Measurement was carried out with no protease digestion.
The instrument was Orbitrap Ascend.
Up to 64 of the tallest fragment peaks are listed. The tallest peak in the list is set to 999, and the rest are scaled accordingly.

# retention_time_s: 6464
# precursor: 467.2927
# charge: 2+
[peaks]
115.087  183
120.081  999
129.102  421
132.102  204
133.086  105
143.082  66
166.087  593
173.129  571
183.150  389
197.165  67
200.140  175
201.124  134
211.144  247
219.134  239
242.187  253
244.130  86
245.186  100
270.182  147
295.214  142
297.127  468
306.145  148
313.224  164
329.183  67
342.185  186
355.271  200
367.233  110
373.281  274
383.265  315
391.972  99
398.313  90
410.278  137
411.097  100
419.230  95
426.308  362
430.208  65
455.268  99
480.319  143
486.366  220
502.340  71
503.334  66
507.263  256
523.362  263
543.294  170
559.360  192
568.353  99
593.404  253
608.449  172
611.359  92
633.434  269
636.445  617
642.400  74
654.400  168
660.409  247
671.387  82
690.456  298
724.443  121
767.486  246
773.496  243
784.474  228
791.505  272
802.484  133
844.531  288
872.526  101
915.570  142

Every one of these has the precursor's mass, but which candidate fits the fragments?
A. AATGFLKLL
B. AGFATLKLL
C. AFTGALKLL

AATGFLKLL, candidate A. b and y ions matched to peaks: 10 for A, 5 for B and 5 for C.

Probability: 99%
Labelled peaks: 132.102 = y1+, 245.186 = y2+, 373.281 = y3+, 486.366 = y4+, 633.434 = y5+, 690.456 = y6+, 791.505 = y7+, 143.082 = b2+, 244.130 = b3+, 802.484 = b8+, 355.271 = y3-H2O+, 773.496 = y7-H2O+, 844.531 = y8-H2O+, 430.208 = b5-H2O+, 543.294 = b6-H2O+, 671.387 = b7-H2O+, 784.474 = b8-H2O+, 115.087 = a2+, 306.145 = internal TGF, 419.230 = internal TGFL, 502.340 = internal FLKL, 120.081 = imm. F